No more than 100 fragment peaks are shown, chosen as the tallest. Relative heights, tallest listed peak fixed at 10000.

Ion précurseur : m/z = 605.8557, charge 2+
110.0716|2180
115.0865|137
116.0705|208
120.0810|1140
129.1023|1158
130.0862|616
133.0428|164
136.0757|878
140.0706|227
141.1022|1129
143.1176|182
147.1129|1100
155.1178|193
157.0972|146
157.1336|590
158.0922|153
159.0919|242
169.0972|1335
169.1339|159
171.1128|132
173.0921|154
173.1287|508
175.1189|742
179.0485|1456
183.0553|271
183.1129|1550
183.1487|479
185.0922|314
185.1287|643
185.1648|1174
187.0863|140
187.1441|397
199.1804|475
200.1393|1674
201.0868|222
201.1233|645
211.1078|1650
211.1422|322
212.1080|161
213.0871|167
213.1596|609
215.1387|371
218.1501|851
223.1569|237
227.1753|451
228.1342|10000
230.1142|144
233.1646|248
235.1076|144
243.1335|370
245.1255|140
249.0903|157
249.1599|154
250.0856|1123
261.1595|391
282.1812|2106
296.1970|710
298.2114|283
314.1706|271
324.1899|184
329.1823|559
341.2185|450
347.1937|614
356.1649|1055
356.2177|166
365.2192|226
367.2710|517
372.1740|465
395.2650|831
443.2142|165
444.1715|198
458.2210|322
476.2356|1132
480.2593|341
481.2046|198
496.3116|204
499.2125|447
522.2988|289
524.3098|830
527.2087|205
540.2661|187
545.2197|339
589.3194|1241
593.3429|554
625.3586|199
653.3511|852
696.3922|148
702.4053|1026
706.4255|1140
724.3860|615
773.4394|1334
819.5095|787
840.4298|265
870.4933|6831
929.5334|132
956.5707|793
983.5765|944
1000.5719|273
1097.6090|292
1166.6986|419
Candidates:
* INLPALLEEAK (0.99)
PTMs: none
Elemental formula: C55H95N13O17
Matched intensity: 62%
Source protein: RING finger protein 17 (LOC118269664, A0A9R0D5I7)
Residues: 343-353
Precursor neutral mass: 1209.697 Da
Residues the ladder does not order: I1-N2
Ion assignments:
y1-H2O	129.1023
y1-NH3	130.0862
int(PA-CO)	141.1022
y1	147.1129
int(AL-CO)	157.1336
int(PA)	169.0972
int(EA-CO)	173.0921
int(LP-CO)	183.1487
int(AL)	185.1287
int(LL-CO)	199.1804
a2	200.1393
int(EA)	201.0868
y2-NH3	201.1233
b2-NH3	211.1078
int(LP)	211.1422
int(LE-CO)	215.1387
y2	218.1501
int(LL)	227.1753
b2	228.1342
int(LE)	243.1335
int(LPA)	282.1812
int(ALL)	298.2114
b3-NH3	324.1899
y3-H2O	329.1823
b3	341.2185
y3	347.1937
int(LLE)	356.2177
int(LEE)	372.1740
int(LPAL)	395.2650
int(LEEA)	443.2142
y4-H2O	458.2210
y4	476.2356
int(PALLE)	524.3098
y5	589.3194
int(PALLEE)	653.3511
y6	702.4053
y7	773.4394
y8	870.4933
y9	983.5765

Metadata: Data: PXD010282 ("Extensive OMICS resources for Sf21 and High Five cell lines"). The study covers Spodoptera frugiperda and Trichoplusia ni. Recorded for this sample: strain: Sf21; material: cells; extract: tryptic peptides, high pH reversed-phase prefractionated; method: MaxQuant Andromeda peak list, HCD FTMS. The peptides result from digestion with trypsin. The software merged each recognised isotope cluster into one peak at charge 1.